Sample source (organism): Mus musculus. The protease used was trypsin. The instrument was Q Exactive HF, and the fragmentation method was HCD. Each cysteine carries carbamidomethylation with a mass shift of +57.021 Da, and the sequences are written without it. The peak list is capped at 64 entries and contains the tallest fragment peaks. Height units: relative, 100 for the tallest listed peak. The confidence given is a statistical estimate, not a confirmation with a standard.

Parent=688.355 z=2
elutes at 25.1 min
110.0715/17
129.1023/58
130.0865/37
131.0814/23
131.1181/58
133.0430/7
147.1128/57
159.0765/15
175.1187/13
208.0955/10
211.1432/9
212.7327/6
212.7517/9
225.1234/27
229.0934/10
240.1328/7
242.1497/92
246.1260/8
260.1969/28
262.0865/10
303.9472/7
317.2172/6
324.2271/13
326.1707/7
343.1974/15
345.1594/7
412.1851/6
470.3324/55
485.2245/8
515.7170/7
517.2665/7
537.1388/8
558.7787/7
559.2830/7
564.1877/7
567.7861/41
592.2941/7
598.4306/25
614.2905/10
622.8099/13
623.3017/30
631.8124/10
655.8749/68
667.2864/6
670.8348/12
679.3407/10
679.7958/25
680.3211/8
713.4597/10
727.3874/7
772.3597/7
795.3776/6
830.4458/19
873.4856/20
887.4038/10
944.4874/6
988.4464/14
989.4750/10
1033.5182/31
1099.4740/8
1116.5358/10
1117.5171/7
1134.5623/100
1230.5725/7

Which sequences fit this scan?
* LQTCCDKPLLK: 0.99

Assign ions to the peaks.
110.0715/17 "n/a"
129.1023/58 "y1-H2O"
130.0865/37 "y1-NH3"
131.0814/23 "n/a"
131.1181/58 "n/a"
133.0430/7 "immonium C(cam)"
147.1128/57 "y1"
159.0765/15 "n/a"
175.1187/13 "n/a"
208.0955/10 "n/a"
211.1432/9 "internal PL"
212.7327/6 "n/a"
212.7517/9 "n/a"
225.1234/27 "b2-NH3"
229.0934/10 "n/a"
240.1328/7 "n/a"
242.1497/92 "b2"
246.1260/8 "n/a"
260.1969/28 "y2"
262.0865/10 "internal TC"
303.9472/7 "n/a"
317.2172/6 "n/a"
324.2271/13 "internal PLL"
326.1707/7 "b3-NH3"
343.1974/15 "b3"
345.1594/7 "n/a"
412.1851/6 "n/a"
470.3324/55 "y4"
485.2245/8 "n/a"
515.7170/7 "n/a"
517.2665/7 "y8^2"
537.1388/8 "n/a"
558.7787/7 "y9-H2O^2"
559.2830/7 "y9-H2O^2+i"
564.1877/7 "internal CCDK"
567.7861/41 "y9^2"
592.2941/7 "n/a"
598.4306/25 "y5"
614.2905/10 "n/a"
622.8099/13 "y10-H2O^2"
623.3017/30 "y10-NH3^2"
631.8124/10 "y10^2"
655.8749/68 "n/a"
667.2864/6 "n/a"
670.8348/12 "n/a"
679.3407/10 "n/a"
679.7958/25 "n/a"
680.3211/8 "n/a"
713.4597/10 "y6"
727.3874/7 "n/a"
772.3597/7 "n/a"
795.3776/6 "n/a"
830.4458/19 "n/a"
873.4856/20 "y7"
887.4038/10 "n/a"
944.4874/6 "n/a"
988.4464/14 "n/a"
989.4750/10 "n/a"
1033.5182/31 "y8"
1099.4740/8 "n/a"
1116.5358/10 "n/a"
1117.5171/7 "n/a"
1134.5623/100 "y9"
1230.5725/7 "n/a"

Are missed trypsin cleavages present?
No site was missed.

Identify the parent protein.
Albumin (Alb, P07724), residues 299 to 309.

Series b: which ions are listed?
b2 and b3.